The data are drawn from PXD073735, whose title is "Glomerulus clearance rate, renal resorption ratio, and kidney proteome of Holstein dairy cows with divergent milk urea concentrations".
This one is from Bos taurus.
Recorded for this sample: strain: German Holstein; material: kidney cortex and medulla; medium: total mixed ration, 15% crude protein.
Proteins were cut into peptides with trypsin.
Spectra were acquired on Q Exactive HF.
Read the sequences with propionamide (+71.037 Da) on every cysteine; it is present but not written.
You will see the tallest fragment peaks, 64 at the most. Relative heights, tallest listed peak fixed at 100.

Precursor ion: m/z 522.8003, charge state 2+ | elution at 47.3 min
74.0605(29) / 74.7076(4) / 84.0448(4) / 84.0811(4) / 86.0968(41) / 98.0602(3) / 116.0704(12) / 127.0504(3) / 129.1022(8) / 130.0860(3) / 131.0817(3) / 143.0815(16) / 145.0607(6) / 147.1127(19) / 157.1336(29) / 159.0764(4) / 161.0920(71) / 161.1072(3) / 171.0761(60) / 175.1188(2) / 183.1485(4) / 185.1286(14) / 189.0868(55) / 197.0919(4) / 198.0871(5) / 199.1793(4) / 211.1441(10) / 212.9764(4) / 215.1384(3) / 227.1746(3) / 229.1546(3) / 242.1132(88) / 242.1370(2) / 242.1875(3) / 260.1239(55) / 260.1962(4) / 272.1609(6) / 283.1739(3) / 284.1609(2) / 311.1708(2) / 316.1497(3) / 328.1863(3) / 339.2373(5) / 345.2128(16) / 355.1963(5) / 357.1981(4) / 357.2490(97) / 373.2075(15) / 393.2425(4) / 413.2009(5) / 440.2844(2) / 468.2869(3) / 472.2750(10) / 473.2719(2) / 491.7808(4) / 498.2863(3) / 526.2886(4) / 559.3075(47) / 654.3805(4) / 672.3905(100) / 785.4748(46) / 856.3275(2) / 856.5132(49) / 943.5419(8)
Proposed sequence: TSAILSDPLK (prob. 99%)
Modified residues: none
Molecular formula: C46H81N11O16
Error: -0.2 ppm
Bonds covered: 9 of 9
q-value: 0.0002
Protein match: Ganglioside GM2 activator (GM2A, E1BI28)
Position in protein: 62-71
Taxon: Bos taurus
Order not shown by the fragments: none
Annotation: 672.3905 (y6+) | 357.2490 (y3+) | 242.1132 (b3-H2O+) | 161.0920 (a2+) | 171.0761 (b2-H2O+) | 189.0868 (b2+) | 260.1239 (b3+) | 856.5132 (y8+) | 559.3075 (y5+) | 785.4748 (y7+) | 86.0968 (immonium L/I) | 74.0605 (a1+) | 157.1336 (int(AI-CO)) | 147.1127 (y1+) | 345.2128 (a4+) | 373.2075 (b4+) | 185.1286 (int(AI)) | 472.2750 (y4+) | 211.1441 (int(PL)) | 943.5419 (y9+) | 129.1022 (y1-H2O+) | 272.1609 (int(SAI)) | 355.1963 (b4-H2O+) | 413.2009 (int(LSDP)) | 339.2373 (y3-H2O+) | 260.1962 (y2+) | 393.2425 (y7++) | 199.1793 (int(IL-CO)) | 654.3805 (y6-H2O+) | 159.0764 (int(SA)) | 183.1485 (int(PL-CO)) | 84.0811 (immonium K-NH3) | 227.1746 (int(IL)) | 316.1497 (int(LSD)) | 328.1863 (y6-NH3++) | 130.0860 (y1-NH3+) | 131.0817 (int(SA-CO)) | 242.1875 (y2-H2O+)